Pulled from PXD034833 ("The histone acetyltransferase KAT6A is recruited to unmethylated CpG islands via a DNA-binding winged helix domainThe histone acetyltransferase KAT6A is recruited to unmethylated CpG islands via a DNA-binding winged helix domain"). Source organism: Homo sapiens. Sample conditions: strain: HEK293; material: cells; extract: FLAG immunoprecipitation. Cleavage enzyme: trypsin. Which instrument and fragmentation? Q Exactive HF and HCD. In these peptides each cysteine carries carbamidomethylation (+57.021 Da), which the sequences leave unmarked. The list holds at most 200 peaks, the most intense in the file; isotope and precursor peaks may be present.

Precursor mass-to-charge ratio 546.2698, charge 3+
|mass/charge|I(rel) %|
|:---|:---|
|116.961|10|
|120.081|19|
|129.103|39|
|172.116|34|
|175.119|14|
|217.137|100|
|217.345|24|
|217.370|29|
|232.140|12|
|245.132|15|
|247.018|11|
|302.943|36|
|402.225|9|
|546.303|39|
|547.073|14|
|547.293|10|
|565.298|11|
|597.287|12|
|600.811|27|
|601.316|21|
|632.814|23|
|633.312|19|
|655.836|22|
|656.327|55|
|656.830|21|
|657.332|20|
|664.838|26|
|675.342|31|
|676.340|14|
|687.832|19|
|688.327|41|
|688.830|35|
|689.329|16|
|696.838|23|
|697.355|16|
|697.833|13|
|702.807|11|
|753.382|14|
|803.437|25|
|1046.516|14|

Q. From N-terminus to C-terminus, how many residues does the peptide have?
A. The peptide has 15 residues.

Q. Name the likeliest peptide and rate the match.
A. MLQAM[Oxidation]GWKEGSGLGR
Estimated probability: 98%
Not ruled out: none in contention

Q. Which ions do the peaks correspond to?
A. a(2) (217.137); y(13)-NH3++ (688.327); y(13)-NH3++ isotope (688.830); y(7) (675.342); y(12)-CH4SO++ (600.811); y(13)-CH4SO++ (664.838); y(8) (803.437); y(12)++ (632.814); y(13)++ (696.838); y(12)-CH4SO++ isotope (601.316); y(13)-H2O++ (687.832); y(12)++ isotope (633.312); y(13)-NH3++ 2nd isotope (689.329); b(2) (245.132); y(14)++ (753.382); y(1) (175.119); y(7) isotope (676.340); y(2) (232.140); y(11)++ (597.287); y(8)++ (402.225)

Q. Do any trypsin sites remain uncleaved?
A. The count is 1, after K8.

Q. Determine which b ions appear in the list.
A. b2.